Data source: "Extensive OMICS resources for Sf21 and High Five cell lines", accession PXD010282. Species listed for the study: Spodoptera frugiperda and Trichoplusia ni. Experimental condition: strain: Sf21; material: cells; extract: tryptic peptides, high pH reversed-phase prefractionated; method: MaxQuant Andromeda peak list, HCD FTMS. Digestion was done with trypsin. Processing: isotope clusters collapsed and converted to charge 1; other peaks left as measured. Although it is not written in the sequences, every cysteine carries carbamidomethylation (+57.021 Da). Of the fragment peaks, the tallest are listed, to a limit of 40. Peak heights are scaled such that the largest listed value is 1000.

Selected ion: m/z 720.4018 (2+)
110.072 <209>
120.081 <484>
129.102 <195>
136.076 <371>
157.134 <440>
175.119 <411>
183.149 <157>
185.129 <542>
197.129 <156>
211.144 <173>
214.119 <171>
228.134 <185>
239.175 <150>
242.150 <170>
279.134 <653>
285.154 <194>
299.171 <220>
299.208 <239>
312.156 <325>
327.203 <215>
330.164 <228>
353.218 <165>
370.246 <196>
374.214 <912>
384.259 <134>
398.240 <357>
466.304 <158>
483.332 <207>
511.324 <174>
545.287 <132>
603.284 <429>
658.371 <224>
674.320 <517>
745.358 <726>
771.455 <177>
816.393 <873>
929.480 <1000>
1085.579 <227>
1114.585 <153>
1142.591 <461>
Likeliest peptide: ALLGGVLAAAGGDAGAR
P(correct): 99%
PTMs: none
Chemical formula: C61H106N20O20
Bonds covered: 10 of 16
Observed mass: 1438.789 Da
Peak labels:
110.072 <209> none
120.081 <484> none
129.102 <195> none
136.076 <371> none
157.134 <440> a2
175.119 <411> y1
183.149 <157> none
185.129 <542> b2
197.129 <156> none
211.144 <173> none
214.119 <171> internal GGV
228.134 <185> internal LGG
239.175 <150> none
242.150 <170> none
279.134 <653> none
285.154 <194> none
299.171 <220> none
299.208 <239> none
312.156 <325> none
327.203 <215> internal LGGV
330.164 <228> none
353.218 <165> none
370.246 <196> none
374.214 <912> y4
384.259 <134> none
398.240 <357> none
466.304 <158> none
483.332 <207> a6
511.324 <174> b6
545.287 <132> none
603.284 <429> y7
658.371 <224> none
674.320 <517> y8
745.358 <726> y9
771.455 <177> none
816.393 <873> y10
929.480 <1000> y11
1085.579 <227> y13
1114.585 <153> none
1142.591 <461> y14